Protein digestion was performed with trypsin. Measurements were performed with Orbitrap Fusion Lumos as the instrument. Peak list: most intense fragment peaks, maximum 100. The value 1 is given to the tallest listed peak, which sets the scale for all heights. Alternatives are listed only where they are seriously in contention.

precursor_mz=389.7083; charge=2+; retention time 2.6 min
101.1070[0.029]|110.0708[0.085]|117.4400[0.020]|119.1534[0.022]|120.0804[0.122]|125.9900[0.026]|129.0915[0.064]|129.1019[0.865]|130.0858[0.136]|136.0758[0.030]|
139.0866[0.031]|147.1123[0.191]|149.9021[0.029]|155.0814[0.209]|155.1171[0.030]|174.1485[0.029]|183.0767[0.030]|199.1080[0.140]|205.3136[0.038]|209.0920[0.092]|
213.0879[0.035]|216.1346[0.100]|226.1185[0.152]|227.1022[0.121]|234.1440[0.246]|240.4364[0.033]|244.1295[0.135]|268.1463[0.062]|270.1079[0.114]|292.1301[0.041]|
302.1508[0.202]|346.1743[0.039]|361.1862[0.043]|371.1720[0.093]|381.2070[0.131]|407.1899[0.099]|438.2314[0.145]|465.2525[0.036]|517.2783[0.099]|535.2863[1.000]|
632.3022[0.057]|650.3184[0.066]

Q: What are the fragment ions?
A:
147.1123  y1+ +K
234.1440  y2+ +S
438.2314  y4+ +GF
535.2863  y5+ +P
268.1463  y5++
650.3184  y6+ +D
244.1295  b2+ +KD
632.3022  b6+
129.1019  y1-H2O+
130.0858  y1-NH3+
517.2783  y5-H2O+
226.1185  b2-H2O+
227.1022  b2-NH3+
101.1070  a1+
216.1346  a2+
155.0814  int PG
213.0879  int DP
270.1079  int DPG
292.1301  int GFS
302.1508  int PGF
120.0804  immonium F

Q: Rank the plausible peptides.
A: KDPGFSK
Estimated probability: 0.99
Competing matches: -

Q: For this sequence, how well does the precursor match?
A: Calculated m/z: 389.7083; error: -0.1 ppm.

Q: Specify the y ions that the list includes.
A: y1, y2, y4, y5 and y6.

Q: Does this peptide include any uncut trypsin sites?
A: Missed after K1; count 1.

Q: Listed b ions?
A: b2 and b6.